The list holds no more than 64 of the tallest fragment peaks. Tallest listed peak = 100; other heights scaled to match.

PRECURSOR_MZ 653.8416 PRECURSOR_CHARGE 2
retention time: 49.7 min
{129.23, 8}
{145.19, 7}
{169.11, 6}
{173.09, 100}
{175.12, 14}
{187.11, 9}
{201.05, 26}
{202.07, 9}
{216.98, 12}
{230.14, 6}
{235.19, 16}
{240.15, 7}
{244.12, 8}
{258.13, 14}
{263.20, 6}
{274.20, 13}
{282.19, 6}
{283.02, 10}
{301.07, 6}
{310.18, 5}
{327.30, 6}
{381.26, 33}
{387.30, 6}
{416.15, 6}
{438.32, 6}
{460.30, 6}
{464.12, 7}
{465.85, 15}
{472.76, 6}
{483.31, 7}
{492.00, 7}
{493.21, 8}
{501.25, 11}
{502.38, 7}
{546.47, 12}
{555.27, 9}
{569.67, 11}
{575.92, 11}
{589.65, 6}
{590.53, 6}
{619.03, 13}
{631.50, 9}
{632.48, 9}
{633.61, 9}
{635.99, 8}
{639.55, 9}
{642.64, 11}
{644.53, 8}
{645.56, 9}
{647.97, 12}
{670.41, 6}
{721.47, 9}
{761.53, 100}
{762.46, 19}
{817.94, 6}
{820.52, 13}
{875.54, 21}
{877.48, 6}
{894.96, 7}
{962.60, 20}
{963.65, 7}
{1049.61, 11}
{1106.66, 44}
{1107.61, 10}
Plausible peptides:
  SLGSSNPYNLVR [firm]
Mods: none; Theoretical neutral mass: 1305.6677 Da; Mass error: +0.7 ppm; Bonds covered: 9 of 11; Taxon: Methylorubrum extorquens
Ion assignments: 175.12 = y1; 274.20 = y2; 387.30 = y3; 501.25 = y4; 761.53 = y6; 381.26 = y6++; 875.54 = y7; 438.32 = y7++; 962.60 = y8; 1049.61 = y9; 1106.66 = y10; 201.05 = b2; 258.13 = b3; 483.31 = y4-H2O; 240.15 = b3-H2O; 327.30 = b4-H2O; 173.09 = a2; 230.14 = a3; 762.46 = y6 13C; 963.65 = y8 13C; 1107.61 = y10 13C

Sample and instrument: Species sampled: Methylorubrum extorquens PA1. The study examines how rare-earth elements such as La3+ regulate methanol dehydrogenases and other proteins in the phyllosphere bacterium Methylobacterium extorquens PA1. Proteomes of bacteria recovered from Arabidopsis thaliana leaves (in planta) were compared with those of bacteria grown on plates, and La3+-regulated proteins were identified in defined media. Experimental condition: strain: PA1; material: bacterial cells. Cleaved with trypsin. The measurements used Orbitrap Fusion as the mass spectrometer and HCD for fragmentation. Low-resolution MS/MS; allow 0.5 m/z on fragment masses.